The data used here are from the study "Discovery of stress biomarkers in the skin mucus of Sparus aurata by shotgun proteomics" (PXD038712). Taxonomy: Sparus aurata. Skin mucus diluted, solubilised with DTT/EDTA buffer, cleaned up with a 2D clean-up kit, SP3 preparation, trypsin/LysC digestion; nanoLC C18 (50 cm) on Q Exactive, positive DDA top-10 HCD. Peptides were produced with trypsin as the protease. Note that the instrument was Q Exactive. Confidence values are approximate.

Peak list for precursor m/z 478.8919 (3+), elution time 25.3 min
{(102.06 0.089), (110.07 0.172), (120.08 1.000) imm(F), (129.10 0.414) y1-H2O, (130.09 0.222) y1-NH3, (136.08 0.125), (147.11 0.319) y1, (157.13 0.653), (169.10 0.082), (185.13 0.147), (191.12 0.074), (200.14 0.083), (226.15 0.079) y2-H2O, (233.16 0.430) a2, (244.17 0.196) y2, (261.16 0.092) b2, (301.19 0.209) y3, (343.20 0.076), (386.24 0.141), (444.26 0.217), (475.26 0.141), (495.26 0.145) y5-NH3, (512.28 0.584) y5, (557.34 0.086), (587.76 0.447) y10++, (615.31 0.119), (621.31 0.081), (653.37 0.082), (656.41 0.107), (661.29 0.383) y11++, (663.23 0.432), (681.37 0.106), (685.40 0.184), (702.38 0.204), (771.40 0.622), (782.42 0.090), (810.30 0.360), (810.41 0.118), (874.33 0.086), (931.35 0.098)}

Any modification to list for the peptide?
The answer is yes: carbamidomethylation on C4 and carbamidomethylation on C5.

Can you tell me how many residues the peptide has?
Residue count: 12.

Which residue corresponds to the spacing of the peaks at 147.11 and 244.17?
The match is proline (P): gap 97.06, residue mass 97.05.

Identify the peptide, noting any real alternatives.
{"LFAC(cam)C(cam)RDPNGPK": 0.99}

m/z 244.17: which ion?
Ion y2 is the peak at m/z 244.17: the last 2 residues (PK), charge 1+.

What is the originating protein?
C-factor-like (LOC115575891, A0A671YWT2), residues 35 to 46 (shared; other genes: 3).